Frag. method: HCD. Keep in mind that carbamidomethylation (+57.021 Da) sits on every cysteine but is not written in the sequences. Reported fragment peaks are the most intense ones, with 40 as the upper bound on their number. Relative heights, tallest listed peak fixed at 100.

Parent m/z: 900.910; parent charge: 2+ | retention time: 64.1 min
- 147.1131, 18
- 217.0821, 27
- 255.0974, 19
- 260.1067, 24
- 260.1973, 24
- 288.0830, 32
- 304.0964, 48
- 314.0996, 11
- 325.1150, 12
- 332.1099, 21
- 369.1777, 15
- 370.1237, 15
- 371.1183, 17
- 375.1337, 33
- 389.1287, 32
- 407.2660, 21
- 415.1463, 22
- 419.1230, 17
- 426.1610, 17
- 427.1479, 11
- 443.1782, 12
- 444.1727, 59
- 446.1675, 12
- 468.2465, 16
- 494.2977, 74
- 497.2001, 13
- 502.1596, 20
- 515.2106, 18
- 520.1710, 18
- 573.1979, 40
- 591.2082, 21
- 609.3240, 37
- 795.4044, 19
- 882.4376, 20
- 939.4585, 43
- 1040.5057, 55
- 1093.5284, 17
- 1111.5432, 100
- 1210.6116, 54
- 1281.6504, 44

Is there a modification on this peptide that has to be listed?
No, nothing to report.

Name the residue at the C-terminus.
Lysine, symbol K.

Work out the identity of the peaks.
y1 +K 147.1131, y2 +L 260.1973, y3 +F 407.2660, y4 +S 494.2977, y5 +D 609.3240, y6 +W 795.4044, y7 +S 882.4376, y8 +G 939.4585, y9 +T 1040.5057, y10 +A 1111.5432, y11 +V 1210.6116, y12 +A 1281.6504, b2 +TD 217.0821, b3 +D 332.1099, b4 +G 389.1287, b5 +M 520.1710, b6 +A 591.2082, y10-H2O 1093.5284, b3-H2O 314.0996, b4-H2O 371.1183, b5-H2O 502.1596, b6-H2O 573.1979, int. GMA 260.1067, int. DDG 288.0830, int. DGM 304.0964, int. DGMA 375.1337, int. DDGM 419.1230, int. GSWD 446.1675

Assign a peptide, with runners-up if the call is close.
TDDGMAVATGSWDSFLK
Reliability: high, 99%

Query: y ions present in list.
y1, y2, y3, y4, y5, y6, y7, y8, y9, y10, y11 and y12.